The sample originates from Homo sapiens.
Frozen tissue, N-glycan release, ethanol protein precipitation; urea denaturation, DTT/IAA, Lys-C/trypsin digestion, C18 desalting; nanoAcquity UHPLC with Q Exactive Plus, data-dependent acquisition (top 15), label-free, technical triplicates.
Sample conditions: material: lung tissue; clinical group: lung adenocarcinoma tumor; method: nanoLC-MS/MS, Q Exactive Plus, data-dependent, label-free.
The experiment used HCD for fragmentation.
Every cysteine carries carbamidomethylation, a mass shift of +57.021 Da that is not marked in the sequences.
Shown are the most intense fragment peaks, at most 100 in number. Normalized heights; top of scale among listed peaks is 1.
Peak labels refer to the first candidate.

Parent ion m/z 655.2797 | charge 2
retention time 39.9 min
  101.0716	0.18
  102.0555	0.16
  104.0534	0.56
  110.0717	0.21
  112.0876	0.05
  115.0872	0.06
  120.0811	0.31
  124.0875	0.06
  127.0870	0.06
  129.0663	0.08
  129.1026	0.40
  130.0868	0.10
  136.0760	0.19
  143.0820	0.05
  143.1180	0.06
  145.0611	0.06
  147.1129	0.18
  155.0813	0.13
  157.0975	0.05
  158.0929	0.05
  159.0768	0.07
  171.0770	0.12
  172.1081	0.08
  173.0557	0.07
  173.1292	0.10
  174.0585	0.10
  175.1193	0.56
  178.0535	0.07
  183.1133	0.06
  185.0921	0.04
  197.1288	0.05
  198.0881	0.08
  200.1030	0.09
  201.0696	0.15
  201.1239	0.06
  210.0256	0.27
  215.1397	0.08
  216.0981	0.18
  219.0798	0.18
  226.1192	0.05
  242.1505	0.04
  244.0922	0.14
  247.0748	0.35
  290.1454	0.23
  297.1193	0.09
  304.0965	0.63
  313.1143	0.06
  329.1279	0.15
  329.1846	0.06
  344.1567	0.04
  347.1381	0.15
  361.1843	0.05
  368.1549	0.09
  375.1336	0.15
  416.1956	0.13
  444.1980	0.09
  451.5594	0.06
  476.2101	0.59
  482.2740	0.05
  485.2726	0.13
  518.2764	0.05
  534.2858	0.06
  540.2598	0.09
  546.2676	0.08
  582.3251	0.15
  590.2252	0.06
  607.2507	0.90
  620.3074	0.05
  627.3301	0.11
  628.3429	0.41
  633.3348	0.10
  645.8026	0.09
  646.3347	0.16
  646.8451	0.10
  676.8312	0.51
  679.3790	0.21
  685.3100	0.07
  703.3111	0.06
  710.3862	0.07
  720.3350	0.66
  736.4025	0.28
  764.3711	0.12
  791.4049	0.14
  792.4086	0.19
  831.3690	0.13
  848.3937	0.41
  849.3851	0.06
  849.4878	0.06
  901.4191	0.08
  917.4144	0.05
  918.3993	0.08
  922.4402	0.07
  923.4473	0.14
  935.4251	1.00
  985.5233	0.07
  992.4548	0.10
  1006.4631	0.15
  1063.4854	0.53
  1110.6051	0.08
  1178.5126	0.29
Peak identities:
175.1193 → y(1) +R
290.1454 → y(2) +N(deam)
476.2101 → y(4) +GE
607.2507 → y(5) +M
720.3350 → y(6) +L
848.3937 → y(7) +Q
935.4251 → y(8) +S
1006.4631 → y(9) +A
1063.4854 → y(10) +G
1178.5126 → y(11) +D
247.0748 → b(2) +MD
304.0965 → b(3) +G
375.1336 → b(4) +A
590.2252 → b(6) +SQ
703.3111 → b(7) +L
158.0929 → y(1)-NH3
831.3690 → y(7)-NH3
917.4144 → y(8)-H2O
918.3993 → y(8)-NH3
219.0798 → a(2)
347.1381 → a(4)
129.0663 → int(GA)
145.0611 → int(DG-CO)
159.0768 → int(AS)
173.0557 → int(DG)
198.0881 → int(SQ-H2O)
216.0981 → int(SQ)
242.1505 → int(QL)
244.0922 → int(DGA)
329.1846 → int(SQL)
344.1567 → int(GASQ)
101.0716 → imm Q
102.0555 → imm E
104.0534 → imm M
112.0876 → imm R-NH3
First choice: MDGASQLMGEN(deam)R (confident, 99%)
Modified residues: deamidation on N11 | Calculated monoisotopic mass: 1308.5438 Da | Cleavages seen: 10 of 11 | Protein's organism: Homo sapiens | Neutral mass: 1308.545 Da | Order taken from the database: G9-E10